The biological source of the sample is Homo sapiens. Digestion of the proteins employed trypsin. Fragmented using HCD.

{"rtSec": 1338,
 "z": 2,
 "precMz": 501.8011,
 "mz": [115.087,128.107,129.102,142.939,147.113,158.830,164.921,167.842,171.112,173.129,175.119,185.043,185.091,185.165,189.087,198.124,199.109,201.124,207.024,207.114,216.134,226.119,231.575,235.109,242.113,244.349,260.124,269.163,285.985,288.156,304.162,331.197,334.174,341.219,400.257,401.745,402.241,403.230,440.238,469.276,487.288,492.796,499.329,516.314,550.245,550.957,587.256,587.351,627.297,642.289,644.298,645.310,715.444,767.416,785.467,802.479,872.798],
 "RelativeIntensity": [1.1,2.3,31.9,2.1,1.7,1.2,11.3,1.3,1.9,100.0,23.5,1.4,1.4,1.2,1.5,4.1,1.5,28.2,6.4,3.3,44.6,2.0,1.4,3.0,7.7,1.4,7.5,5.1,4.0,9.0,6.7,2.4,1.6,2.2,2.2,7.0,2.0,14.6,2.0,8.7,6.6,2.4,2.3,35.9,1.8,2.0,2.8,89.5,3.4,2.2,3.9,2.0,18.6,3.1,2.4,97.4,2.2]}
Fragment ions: a(2) 173.129 | y(7) 802.479 | y(5) 587.351 | internal SK 216.134 | y(4) 516.314 | b(2) 201.124 | y(1) 175.119 | y(6) 715.444 | y(3) 403.230 | b(3) 288.156 | b(5)-H2O 469.276 | y(7)^2+ 401.745 | y(2) 304.162 | b(5) 487.288 | internal SK-H2O 198.124 | parent-H2O^2+ 492.796 | b(7)-H2O^2+ 341.219 | internal ISKA 400.257
Leading candidate: SISKALVER
P(correct): 99%
Calculated monoisotopic mass: 1001.5869 Da; Matched intensity: 78%; Protein: Very long-chain specific acyl-CoA dehydrogenase, mitochondrial (ACADVL, P49748); Neutral mass: 1001.588 Da; Order not shown by the fragments: S1-I2